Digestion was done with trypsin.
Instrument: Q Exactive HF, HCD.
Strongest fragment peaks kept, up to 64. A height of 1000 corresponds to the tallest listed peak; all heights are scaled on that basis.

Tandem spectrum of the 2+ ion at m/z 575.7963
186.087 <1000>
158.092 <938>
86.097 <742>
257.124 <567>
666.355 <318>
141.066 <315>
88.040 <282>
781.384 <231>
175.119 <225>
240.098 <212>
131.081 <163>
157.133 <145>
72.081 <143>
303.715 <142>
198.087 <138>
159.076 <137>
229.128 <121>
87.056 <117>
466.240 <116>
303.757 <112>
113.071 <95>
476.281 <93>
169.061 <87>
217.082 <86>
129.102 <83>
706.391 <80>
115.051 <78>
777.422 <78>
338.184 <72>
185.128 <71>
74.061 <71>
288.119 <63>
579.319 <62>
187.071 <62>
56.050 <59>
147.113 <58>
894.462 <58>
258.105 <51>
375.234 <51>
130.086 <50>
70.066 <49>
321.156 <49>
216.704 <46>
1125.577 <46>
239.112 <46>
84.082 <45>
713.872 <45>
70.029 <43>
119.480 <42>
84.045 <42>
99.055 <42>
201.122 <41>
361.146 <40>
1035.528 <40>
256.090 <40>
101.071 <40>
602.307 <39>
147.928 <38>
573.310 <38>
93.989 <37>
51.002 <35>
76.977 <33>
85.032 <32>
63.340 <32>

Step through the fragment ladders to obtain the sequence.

The precursor appears at m/z 575.7963 with charge 2+; its neutral mass is 1149.578 Da.

y ladder, read from the C-terminal end, beginning with water plus a proton (19.018):
y1 175.119: +156.101 = R
y2 338.184: +163.065 = Y
y3 466.240: +128.056 = Q
y4 579.319: +113.079 = L/I
y5 666.355: +87.036 = S
y6 781.384: +115.029 = D
y7 894.462: +113.078 = L/I
Interval from the last y ion to the full peptide (MH+): 256.12 = maybe Q + Q

b series | from N-terminus | start H+ (1.007):
b2 186.087: +185.080 = a gap consistent with A + N, or G + Q
b3 257.124: +71.037 = A

So far the sequence reads [185.080]ALDSLQYR, with masses in place of the unread parts. L stands for leucine or isoleucine, which have the same mass.

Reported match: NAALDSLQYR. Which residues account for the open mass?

NA accounts for the 185.080 gap (calc. 185.080).
Peptide mass: 1149.578 Da (calculated).

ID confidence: 0.99
Peak assignments: 175.119 -> y(1) | 338.184 -> y(2) | 466.240 -> y(3) | 579.319 -> y(4) | 666.355 -> y(5) | 781.384 -> y(6) | 894.462 -> y(7) | 186.087 -> b(2) | 257.124 -> b(3) | 321.156 -> y(2)-NH3 | 169.061 -> b(2)-NH3 | 239.112 -> b(3)-H2O | 240.098 -> b(3)-NH3 | 87.056 -> a(1) | 158.092 -> a(2) | 229.128 -> a(3) | 157.133 -> int(AL-CO) | 185.128 -> int(AL) | 201.122 -> int(SL) | 84.045 -> immonium Q-NH3 | 86.097 -> immonium L/I | 88.040 -> immonium D | 101.071 -> immonium Q